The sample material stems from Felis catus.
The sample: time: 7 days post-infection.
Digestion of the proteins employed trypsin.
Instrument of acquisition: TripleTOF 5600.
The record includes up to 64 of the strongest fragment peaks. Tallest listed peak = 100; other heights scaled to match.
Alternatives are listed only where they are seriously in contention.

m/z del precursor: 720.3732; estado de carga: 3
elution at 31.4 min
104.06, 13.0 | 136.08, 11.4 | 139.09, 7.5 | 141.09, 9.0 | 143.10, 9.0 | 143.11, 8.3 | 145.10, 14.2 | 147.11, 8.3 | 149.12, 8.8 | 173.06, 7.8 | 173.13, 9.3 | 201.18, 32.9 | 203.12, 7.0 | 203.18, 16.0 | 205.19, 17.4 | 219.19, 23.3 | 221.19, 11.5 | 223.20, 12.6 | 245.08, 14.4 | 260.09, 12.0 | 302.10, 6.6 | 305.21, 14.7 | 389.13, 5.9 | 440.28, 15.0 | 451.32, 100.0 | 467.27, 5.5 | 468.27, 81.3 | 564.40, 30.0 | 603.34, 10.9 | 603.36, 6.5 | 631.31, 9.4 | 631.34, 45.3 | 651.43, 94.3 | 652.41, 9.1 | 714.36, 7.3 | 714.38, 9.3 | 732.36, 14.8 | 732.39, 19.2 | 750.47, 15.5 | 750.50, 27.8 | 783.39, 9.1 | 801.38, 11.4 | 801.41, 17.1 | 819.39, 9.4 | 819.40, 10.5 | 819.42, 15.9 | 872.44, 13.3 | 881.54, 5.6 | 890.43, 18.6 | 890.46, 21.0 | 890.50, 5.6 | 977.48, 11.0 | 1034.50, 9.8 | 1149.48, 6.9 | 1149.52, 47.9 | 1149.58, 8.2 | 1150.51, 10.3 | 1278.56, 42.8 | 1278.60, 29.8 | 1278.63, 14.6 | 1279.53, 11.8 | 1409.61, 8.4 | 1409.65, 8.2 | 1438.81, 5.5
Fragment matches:
M immonium	104.06
Y immonium	136.08
GD internal	173.06
DE internal	245.08
SGD internal	260.09
tag ion	305.21
a1+	440.28
y1+	451.32
b1+	468.27
y2+	564.40
a2+	603.34
b2+	631.34
y3+	651.43
y11++	714.38
b3+	732.39
y4+	750.50
b4-H2O+	801.41
b4+	819.42
b5-H2O+	872.44
y5+	881.54
b5+	890.46
b6+	977.48
b7+	1034.50
b8+	1149.52
b9+	1278.60
b10+	1409.61
First choice: (+304.21)-YYTSASGDEMVSLK(+304.21)
Match confidence: almost certain, 99%
PTMs: an iTRAQ 8-plex tag on the N-terminus and an iTRAQ 8-plex tag on K14 | Monoisotopic mass: 2158.1077 Da | Precursor error: -4.6 ppm | Backbone bonds with an ion: 13 of 13 | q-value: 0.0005 | Source protein: Heat shock protein 90 alpha family class A member 1 (HSP90AA1, A0ABI7XXT9) | Residues: 521-534 | Observed mass: 2158.098 Da